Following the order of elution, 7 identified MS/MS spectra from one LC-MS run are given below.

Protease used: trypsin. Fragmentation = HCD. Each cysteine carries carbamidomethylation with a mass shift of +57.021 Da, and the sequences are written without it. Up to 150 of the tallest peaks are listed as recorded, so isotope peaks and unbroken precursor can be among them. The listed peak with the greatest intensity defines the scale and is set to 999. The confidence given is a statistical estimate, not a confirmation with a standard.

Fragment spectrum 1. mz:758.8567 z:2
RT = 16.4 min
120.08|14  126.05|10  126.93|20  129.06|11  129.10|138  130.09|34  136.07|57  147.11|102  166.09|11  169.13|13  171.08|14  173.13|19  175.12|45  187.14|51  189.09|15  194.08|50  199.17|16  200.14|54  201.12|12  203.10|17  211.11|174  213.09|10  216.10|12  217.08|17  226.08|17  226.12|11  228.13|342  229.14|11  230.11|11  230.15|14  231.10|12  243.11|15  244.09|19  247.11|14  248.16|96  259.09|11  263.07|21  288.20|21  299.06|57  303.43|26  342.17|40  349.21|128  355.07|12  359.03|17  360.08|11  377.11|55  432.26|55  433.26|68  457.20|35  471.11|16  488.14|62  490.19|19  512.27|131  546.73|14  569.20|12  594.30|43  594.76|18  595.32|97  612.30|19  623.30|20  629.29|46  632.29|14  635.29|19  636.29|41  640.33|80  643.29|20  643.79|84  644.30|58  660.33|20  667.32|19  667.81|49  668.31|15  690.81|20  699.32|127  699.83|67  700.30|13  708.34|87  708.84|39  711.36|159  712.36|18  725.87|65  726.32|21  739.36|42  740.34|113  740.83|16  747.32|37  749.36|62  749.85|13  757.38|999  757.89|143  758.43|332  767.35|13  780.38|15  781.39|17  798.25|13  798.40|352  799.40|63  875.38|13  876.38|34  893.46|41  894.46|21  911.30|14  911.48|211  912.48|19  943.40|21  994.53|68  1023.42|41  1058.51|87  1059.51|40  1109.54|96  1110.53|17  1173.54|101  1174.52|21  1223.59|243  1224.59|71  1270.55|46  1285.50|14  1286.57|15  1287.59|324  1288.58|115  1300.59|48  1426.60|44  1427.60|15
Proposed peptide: VQNDM[Oxidation]LSAQYTTK isolated at M+2, probability 90%
Molecular formula: C63H103N17O24S
Observed mass: 1515.699 Da (M+2 peak)
Stretches of unproven order: V1-Q2
Fragment assignments:
ion	m/z
y_1	147.11
y_2	248.16
y_3	349.21
y_4	512.27
y_5	640.33
y_6	711.36
y_7	798.40
y_8	911.48
y_9	1058.51
y_10	1173.54
y_11	1287.59
b_2	228.13
b_3	342.17
b_4	457.20
b_8	875.38
y_1-H2O	129.10
y_1-NH3	130.09
y_2-H2O	230.15
y_5-NH3	623.30
y_7-H2O	780.38
y_7-NH3	781.39
y_8-H2O	893.46
y_10-CH4SO	1109.54
y_11-CH4SO	1223.59
y_11-NH3	1270.55
y_11-H2O²⁺	635.29
b_2-NH3	211.11
b_6-H2O	699.32
b_6-NH3	700.30
a_2	200.14
precursor-NH3²⁺	749.36
int LS-CO	173.13
int LS	201.12
int TT	203.10
int QN	243.11
int DM[Oxidation]	263.07
int NDM[Oxidation]	377.11
int NDM[Oxidation]L	490.19
imm Y	136.07
b_2+i	229.14
y_6+i	712.36
y_7+i	799.40
b_8+i	876.38
y_8-H2O+i	894.46
y_8+i	912.48
y_9+i	1059.51
y_11-CH4SO+i	1224.59
y_11+i	1288.58

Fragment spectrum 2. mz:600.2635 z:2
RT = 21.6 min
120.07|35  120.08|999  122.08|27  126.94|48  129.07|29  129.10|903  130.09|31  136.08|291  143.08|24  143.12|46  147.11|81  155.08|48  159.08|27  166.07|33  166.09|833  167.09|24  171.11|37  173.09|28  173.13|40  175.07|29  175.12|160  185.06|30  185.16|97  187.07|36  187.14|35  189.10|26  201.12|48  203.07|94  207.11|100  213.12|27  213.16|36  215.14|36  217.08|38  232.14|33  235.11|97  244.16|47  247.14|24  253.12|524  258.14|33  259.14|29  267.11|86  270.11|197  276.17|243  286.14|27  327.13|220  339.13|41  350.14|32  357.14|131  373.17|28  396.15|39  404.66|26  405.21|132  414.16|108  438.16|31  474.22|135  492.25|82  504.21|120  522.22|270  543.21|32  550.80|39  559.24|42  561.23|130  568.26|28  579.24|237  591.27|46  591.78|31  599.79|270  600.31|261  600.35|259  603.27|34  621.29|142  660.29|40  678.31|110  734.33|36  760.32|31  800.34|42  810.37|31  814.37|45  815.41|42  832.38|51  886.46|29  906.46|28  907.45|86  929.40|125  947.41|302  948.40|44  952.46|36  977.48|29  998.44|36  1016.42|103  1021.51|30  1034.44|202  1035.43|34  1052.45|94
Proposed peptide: FKESEGPGDSF, probability 99%
Molecular formula: C53H74N12O20
Precursor mass error: -1.5 ppm
Observed mass: 1198.512 Da
Stretches of unproven order: P7-G8
Fragment assignments:
ion	m/z
y_1	166.09
y_2	253.12
y_5	522.22
y_6	579.24
y_10	1052.45
b_2	276.17
b_3	405.21
b_4	492.25
b_5	621.29
b_6	678.31
b_8	832.38
b_9	947.41
b_10	1034.44
y_2-H2O	235.11
y_3-H2O	350.14
y_5-H2O	504.21
y_6-H2O	561.23
y_10-NH3	1035.43
b_2-NH3	259.14
b_6-H2O	660.29
b_8-H2O	814.37
b_9-H2O	929.40
b_10-H2O	1016.42
precursor-H2O²⁺	591.27
int GP	155.08
int EG-CO	159.08
int DS-CO	175.07
int DS-H2O	185.06
int EG	187.07
int DS	203.07
int ES	217.08
int KE	258.14
int PGD	270.11
int GPGD	327.13
int PGDS	357.14
int KESE	474.22
imm F	120.08
y_1+i	167.09

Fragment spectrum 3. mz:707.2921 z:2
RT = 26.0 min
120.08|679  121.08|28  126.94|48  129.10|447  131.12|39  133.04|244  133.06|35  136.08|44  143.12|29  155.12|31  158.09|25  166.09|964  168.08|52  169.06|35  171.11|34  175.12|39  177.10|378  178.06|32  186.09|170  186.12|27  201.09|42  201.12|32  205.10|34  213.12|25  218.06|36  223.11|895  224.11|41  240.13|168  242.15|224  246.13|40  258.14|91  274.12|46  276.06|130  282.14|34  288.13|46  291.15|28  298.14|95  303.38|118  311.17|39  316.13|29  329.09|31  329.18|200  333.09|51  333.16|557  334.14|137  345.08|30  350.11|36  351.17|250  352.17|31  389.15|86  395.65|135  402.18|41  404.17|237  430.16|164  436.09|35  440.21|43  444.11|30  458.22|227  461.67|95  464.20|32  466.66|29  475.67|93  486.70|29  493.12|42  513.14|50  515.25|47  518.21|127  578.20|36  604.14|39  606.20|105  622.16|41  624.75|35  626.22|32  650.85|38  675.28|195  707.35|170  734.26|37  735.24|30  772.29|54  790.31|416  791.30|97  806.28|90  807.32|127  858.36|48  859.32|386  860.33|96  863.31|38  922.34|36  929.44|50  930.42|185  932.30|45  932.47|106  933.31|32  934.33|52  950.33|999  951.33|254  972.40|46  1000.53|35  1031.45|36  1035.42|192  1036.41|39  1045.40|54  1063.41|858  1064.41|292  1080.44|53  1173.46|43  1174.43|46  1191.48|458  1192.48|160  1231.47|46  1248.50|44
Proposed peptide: KEAEGCDCLQGF, probability 99%
Molecular formula: C57H88N16O22S2
Precursor mass error: -0.3 ppm
Protein match: Tubulin beta chain (AWC38_SpisGene2885, A0A2B4SV07)
Observed mass: 1412.570 Da
Stretches of unproven order: K1-E2
Fragment assignments:
ion	m/z
y_1	166.09
y_2	223.11
y_3	351.17
b_2	258.14
b_3	329.18
b_4	458.22
b_5	515.25
b_6	675.28
b_7	790.31
b_7²⁺	395.65
b_8	950.33
b_8²⁺	475.67
b_9	1063.41
b_10	1191.48
b_11	1248.50
b_11²⁺	624.75
y_2-H2O	205.10
y_3-H2O	333.16
y_3-NH3	334.14
b_2-H2O	240.13
b_3-H2O	311.17
b_4-H2O	440.21
b_7-H2O	772.29
b_8-H2O²⁺	466.66
b_9-H2O	1045.40
b_10-H2O	1173.46
b_10-NH3	1174.43
b_11-NH3	1231.47
a_8	922.34
a_9	1035.42
int QG-CO	158.09
int QG	186.09
int EA	201.09
int GC	218.06
int LQ	242.15
int CL-CO	246.13
int CL	274.12
int CD	276.06
int GCD	333.09
int DCL	389.15
int CLQ	402.18
int CDC	436.09
int GCDC	493.12
imm F	120.08
imm C(cam)	133.04
imm F+i	121.08
y_2+i	224.11
b_7+i	791.30
b_8+i	951.33
b_9+i	1064.41
b_10+i	1192.48

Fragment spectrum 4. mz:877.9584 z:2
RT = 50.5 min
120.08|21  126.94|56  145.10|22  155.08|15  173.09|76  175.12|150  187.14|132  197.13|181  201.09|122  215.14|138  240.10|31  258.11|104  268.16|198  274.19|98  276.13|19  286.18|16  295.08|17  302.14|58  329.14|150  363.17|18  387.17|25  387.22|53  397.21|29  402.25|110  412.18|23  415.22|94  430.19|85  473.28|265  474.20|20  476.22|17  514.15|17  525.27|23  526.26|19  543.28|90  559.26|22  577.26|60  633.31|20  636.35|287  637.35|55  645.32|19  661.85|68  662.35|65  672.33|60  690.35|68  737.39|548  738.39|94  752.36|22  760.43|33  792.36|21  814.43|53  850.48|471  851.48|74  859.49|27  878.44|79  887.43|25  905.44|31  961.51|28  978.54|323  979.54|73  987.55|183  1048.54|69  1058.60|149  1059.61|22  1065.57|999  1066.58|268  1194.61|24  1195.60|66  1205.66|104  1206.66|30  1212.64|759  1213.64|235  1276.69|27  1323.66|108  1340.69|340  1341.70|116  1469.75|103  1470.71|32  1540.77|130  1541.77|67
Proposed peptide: ITAEQFSQLTYAQVR, probability 99%
Molecular formula: C78H123N21O25
Precursor mass error: +1.3 ppm
Observed mass: 1753.902 Da
Stretches of unproven order: I1-T2
Fragment assignments:
ion	m/z
y_1	175.12
y_2	274.19
y_3	402.25
y_4	473.28
y_5	636.35
y_6	737.39
y_7	850.48
y_8	978.54
y_9	1065.57
y_10	1212.64
y_11	1340.69
y_12	1469.75
y_13	1540.77
b_2	215.14
b_3	286.18
b_4	415.22
b_5	543.28
b_6	690.35
b_8	905.44
y_8-NH3	961.51
y_9-NH3	1048.54
y_10-NH3	1195.60
y_11-NH3	1323.66
y_11-H2O²⁺	661.85
b_2-H2O	197.13
b_3-H2O	268.16
b_4-H2O	397.21
b_5-H2O	525.27
b_6-H2O	672.33
b_8-H2O	887.43
a_2	187.14
a_4	387.22
a_6	662.35
int TA-CO	145.10
int TA-H2O	155.08
int TA	173.09
int AE	201.09
int EQ-H2O	240.10
int EQ	258.11
int TAE	302.14
int AEQ	329.14
int QFS	363.17
int TAEQ	430.19
imm F	120.08
y_5+i	637.35
y_6+i	738.39
y_7+i	851.48
y_8+i	979.54
y_9+i	1066.58
y_10+i	1213.64
y_11+i	1341.70
y_13+i	1541.77

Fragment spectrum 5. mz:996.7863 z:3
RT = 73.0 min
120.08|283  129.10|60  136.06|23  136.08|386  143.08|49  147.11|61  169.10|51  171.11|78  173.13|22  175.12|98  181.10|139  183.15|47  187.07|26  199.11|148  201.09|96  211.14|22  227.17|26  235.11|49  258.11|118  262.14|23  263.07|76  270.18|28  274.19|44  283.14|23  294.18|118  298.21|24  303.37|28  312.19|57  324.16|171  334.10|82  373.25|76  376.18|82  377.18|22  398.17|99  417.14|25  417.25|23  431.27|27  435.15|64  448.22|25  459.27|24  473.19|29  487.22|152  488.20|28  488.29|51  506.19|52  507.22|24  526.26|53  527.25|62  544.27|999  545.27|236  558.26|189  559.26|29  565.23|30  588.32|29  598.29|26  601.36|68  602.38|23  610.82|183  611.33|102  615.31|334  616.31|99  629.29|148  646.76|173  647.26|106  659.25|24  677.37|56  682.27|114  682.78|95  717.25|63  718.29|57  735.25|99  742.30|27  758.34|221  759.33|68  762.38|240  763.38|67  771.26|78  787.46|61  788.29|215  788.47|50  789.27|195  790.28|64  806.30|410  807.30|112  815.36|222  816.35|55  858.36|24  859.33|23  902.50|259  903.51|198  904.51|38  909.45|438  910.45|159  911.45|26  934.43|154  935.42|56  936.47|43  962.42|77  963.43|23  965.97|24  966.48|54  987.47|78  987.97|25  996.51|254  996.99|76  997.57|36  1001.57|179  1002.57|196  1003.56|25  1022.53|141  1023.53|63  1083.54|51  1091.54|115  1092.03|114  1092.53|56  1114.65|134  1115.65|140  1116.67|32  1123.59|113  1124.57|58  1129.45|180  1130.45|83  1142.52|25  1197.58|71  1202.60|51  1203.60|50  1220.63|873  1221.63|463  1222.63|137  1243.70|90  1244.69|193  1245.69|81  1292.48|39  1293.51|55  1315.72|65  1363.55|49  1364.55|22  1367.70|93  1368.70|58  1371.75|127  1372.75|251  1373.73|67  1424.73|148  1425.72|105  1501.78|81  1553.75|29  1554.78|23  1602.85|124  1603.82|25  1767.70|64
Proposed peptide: M[Oxidation]DATANDAPPEYAAEGFPTIFFAPANDK isolated at M+1, probability 99%
Molecular formula: C134H191N31O45S
Observed mass: 2987.337 Da (M+1 peak)
Stretches of unproven order: M1-D2, N6-A8, P9-E11, Y12-A13, P24-A25
Fragment assignments:
ion	m/z
y_1	147.11
y_2	262.14
y_3	376.18
y_5	544.27
y_6	615.31
y_7	762.38
y_8	909.45
y_9	1022.53
y_10	1123.59
y_11	1220.63
y_11²⁺	610.82
y_12	1367.70
y_13	1424.73
y_14	1553.75
y_20²⁺	1091.54
b_2	263.07
b_3	334.10
b_4	435.15
b_5	506.19
b_8	806.30
b_11	1129.45
b_13	1363.55
y_1-H2O	129.10
y_5-H2O	526.26
y_5-NH3	527.25
y_6-NH3	598.29
b_4-H2O	417.14
b_7-H2O	717.25
b_8-CH4SO	742.30
b_8-H2O	788.29
b_8-NH3	789.27
int AA	143.08
int AP	169.10
int PT-CO	171.11
int PT-H2O	181.10
int DA	187.07
int PT	199.11
int AE	201.09
int YA	235.11
int AEG	258.11
int PAN	283.14
int PTI-H2O	294.18
int PTI	312.19
int PPE	324.16
int NDAP	398.17
int PPEY	487.22
int PPEYA	558.26
int PPEYAA	629.29
int PTIFFA	677.37
imm F	120.08
imm Y	136.08
y_5+i	545.27
int PPEYA+i	559.26
y_11²⁺+i	611.33
y_6+i	616.31
y_7+i	763.38
b_8-NH3+i	790.28
b_8+i	807.30
y_8+i	910.45
y_8+2i	911.45
y_9+i	1023.53
y_20²⁺+i	1092.03
y_20²⁺+2i	1092.53
b_11+i	1130.45
y_11+i	1221.63
y_11+2i	1222.63
b_13+i	1364.55
y_12+i	1368.70

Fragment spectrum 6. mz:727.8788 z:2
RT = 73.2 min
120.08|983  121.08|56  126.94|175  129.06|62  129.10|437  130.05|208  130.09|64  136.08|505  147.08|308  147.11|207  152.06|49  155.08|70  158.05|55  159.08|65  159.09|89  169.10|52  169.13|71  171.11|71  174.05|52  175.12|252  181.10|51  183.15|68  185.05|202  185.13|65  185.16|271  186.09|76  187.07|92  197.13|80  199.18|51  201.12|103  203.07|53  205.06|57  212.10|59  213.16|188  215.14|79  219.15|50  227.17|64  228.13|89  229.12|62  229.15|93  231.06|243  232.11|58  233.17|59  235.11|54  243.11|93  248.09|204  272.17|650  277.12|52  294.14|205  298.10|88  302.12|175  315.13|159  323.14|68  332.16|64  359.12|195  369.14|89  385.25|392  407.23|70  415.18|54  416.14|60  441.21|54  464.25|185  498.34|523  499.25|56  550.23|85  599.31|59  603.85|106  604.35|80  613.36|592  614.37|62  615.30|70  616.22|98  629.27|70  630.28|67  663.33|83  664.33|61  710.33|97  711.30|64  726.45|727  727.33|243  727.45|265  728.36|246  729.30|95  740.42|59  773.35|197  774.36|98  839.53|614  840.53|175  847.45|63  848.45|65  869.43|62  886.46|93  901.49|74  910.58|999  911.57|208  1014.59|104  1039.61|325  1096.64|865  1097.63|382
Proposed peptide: N[Deamidated]DQGEALLDILPR, probability 98%
Molecular formula: C62H103N17O23
Precursor mass error: +1.2 ppm
Observed mass: 1453.743 Da
Stretches of unproven order: N1-D2
Fragment assignments:
ion	m/z
y_1	175.12
y_2	272.17
y_3	385.25
y_4	498.34
y_5	613.36
y_7	839.53
y_8	910.58
y_9	1039.61
y_10	1096.64
b_2	231.06
b_3	359.12
b_4	416.14
b_6	616.22
y_11-H2O²⁺	603.85
a_2	203.07
int GE-CO	159.08
int AL	185.13
int QG	186.09
int GE	187.07
int LL-CO	199.18
int LD-CO	201.12
int LL	227.17
int LD	229.12
int QGE	315.13
y_11-H2O²⁺+i	604.35
y_5+i	614.37
y_7+i	840.53
y_10+i	1097.63

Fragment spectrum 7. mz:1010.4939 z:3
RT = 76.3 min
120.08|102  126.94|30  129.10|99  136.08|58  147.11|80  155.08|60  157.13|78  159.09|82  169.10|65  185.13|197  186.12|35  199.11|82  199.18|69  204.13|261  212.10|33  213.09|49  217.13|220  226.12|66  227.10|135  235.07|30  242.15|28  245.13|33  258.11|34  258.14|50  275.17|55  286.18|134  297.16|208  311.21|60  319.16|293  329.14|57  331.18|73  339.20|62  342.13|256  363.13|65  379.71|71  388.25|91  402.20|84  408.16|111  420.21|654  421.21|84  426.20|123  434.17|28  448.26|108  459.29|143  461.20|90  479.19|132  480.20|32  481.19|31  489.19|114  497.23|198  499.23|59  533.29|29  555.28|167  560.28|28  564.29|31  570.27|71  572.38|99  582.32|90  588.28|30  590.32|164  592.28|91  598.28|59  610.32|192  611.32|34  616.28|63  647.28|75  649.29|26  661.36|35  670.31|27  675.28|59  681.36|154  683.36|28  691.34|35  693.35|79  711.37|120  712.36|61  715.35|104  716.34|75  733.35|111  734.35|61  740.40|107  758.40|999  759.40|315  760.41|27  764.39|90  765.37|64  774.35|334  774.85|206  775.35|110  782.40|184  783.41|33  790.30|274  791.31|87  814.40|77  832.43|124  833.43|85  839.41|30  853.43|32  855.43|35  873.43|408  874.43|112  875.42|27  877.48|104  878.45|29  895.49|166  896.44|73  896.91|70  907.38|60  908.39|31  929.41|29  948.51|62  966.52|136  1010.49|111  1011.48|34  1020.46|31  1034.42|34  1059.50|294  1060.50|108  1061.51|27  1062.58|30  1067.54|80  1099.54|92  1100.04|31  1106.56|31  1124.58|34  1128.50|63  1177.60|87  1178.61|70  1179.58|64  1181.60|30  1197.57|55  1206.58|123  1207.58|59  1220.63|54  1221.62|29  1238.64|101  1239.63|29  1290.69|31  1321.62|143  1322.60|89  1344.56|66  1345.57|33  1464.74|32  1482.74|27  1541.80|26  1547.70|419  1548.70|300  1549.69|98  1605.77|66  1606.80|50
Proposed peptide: ALTPAQEAIAGTGGPFPEDFWDPAGITN[Deamidated]GK, probability 99%
Molecular formula: C137H201N33O45
Precursor mass error: +4.8 ppm
Observed mass: 3028.460 Da
Stretches of unproven order: A1-L2, P4-Q6, G11-G14, P15-F16, P17-D19
Fragment assignments:
ion	m/z
y_1	147.11
y_2	204.13
y_3	319.16
y_4	420.21
y_5	533.29
y_6	590.32
y_7	661.36
y_7²⁺	331.18
y_8	758.40
y_8²⁺	379.71
y_9	873.43
y_10	1059.50
y_11	1206.58
y_14	1547.70
y_14²⁺	774.35
b_2	185.13
b_3	286.18
b_6	582.32
b_7	711.37
b_8	782.40
b_9	895.49
b_10	966.52
b_14	1238.64
y_1-H2O	129.10
y_2-H2O	186.12
y_4-H2O	402.20
y_5-H2O²⁺	258.14
y_8-H2O	740.40
y_9-H2O	855.43
b_7-H2O	693.35
b_8-H2O	764.39
b_8-NH3	765.37
b_9-H2O	877.48
b_9-NH3	878.45
b_10-H2O	948.51
b_14-H2O	1220.63
b_14-NH3	1221.62
b_16-H2O	1464.74
a_2	157.13
precursor³⁺	1010.49
int GP	155.08
int PA	169.10
int TP	199.11
int GGP	212.10
int DP	213.09
int PF-CO	217.13
int PAG	226.12
int PE	227.10
int IAG	242.15
int PF	245.13
int QE	258.11
int PAQ	297.16
int AQE	329.14
int PAGI	339.20
int PED	342.13
int PAQE	426.20
int FPED	489.19
int PAQEA	497.23
int PAGITN[Deamidated]	555.28
int PAQEAI	610.32
int PEDFW	675.28
int PEDFWD	790.30
imm F	120.08
imm W	159.09
y_4+i	421.21
int PAQEAI+i	611.32
b_7+i	712.36
y_8+i	759.40
y_8+2i	760.41
y_14²⁺+i	774.85
y_14²⁺+2i	775.35
b_8+i	783.41
int PEDFWD+i	791.31
y_9+i	874.43
y_10+i	1060.50
y_10+2i	1061.51
y_11+i	1207.58
y_14+i	1548.70